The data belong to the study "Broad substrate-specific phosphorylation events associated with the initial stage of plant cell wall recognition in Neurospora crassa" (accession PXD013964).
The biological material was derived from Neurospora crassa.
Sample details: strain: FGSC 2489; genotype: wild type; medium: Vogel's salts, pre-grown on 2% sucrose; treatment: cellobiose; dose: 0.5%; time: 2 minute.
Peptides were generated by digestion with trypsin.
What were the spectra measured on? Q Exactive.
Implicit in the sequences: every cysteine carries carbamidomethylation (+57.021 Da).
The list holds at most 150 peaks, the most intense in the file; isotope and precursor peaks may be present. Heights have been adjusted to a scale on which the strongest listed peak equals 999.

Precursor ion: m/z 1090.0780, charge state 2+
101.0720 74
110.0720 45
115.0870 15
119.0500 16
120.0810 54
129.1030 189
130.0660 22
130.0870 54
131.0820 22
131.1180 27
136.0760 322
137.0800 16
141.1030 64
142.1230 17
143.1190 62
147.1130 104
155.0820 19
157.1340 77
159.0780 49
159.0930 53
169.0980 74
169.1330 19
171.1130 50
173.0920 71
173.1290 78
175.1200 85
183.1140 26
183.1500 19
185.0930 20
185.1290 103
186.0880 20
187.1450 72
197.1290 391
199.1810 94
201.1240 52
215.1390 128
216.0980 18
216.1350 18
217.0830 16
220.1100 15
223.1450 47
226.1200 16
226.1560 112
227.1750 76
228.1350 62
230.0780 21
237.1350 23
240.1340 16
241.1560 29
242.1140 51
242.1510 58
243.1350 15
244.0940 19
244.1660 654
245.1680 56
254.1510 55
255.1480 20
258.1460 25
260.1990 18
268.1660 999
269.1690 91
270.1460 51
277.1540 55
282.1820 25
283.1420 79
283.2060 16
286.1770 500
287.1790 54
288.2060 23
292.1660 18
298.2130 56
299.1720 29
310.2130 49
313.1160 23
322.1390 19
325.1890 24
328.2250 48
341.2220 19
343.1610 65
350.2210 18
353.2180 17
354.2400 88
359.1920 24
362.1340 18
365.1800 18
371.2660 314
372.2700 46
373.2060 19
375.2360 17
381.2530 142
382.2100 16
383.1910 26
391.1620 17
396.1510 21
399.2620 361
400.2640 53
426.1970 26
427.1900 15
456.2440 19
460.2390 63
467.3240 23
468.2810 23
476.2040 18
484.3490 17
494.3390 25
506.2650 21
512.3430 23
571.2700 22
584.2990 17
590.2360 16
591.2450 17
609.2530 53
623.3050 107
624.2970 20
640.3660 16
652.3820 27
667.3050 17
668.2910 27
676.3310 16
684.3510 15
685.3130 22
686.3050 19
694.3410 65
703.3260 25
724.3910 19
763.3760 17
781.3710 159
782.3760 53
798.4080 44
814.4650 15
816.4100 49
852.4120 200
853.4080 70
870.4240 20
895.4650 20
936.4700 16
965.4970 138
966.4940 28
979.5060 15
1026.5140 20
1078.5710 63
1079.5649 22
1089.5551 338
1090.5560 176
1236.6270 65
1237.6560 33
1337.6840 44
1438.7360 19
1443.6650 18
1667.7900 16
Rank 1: LTALINDTTGTLIASAYTDPK
Match confidence: 99%
PTMs: none
Theoretical neutral mass: 2178.1420 Da
Precursor error: -0.2 ppm
Bond coverage: 17 of 20
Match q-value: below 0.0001
Species: Neurospora crassa
Neutral mass: 2178.141 Da
Residues the ladder does not order: L1-T2, N6-D7, G10-T11
Matched peaks: 129.1030 [y1-H2O]; 130.0870 [y1-NH3]; 131.0820 [internal TG-CO]; 136.0760 [imm. Y]; 137.0800 [imm. Y 13C]; 147.1130 [y1]; 155.0820 [internal TA-H2O]; 157.1340 [internal AL-CO]; 159.0780 [internal TG]; 173.0920 [internal TA]; 185.1290 [internal AL]; 187.1450 [a2]; 197.1290 [b2-H2O]; 199.1810 [internal LI-CO]; 215.1390 [b2]; 217.0830 [internal DT]; 226.1560 [y2-H2O]; 227.1750 [internal LI]; 228.1350 [internal IN]; 230.0780 [internal ND]; 244.1660 [y2]; 245.1680 [y2 13C]; 268.1660 [b3-H2O]; 269.1690 [b3-H2O 13C]; 286.1770 [b3]; 287.1790 [b3 13C]; 298.2130 [internal ALI]; 310.2130 [internal TLI-H2O]; 322.1390 [internal SAY]; 328.2250 [internal TLI]; 343.1610 [internal IND]; 359.1920 [y3]; 371.2660 [a4]; 372.2700 [a4 13C]; 373.2060 [internal TGTL]; 381.2530 [b4-H2O]; 399.2620 [b4]; 400.2640 [b4 13C]; 456.2440 [internal LIND]; 460.2390 [y4]; 484.3490 [a5]; 494.3390 [b5-H2O]; 512.3430 [b5]; 623.3050 [y5]; 676.3310 [y6-H2O]; 694.3410 [y6]; 724.3910 [b7-NH3]; 781.3710 [y7]; 782.3760 [y7 13C]; 852.4120 [y8]; 853.4080 [y8 13C]; 965.4970 [y9]; 966.4940 [y9 13C]; 1078.5710 [y10]; 1079.5649 [y10 13C]; 1236.6270 [y12]; 1337.6840 [y13]; 1438.7360 [y14]; 1667.7900 [y16]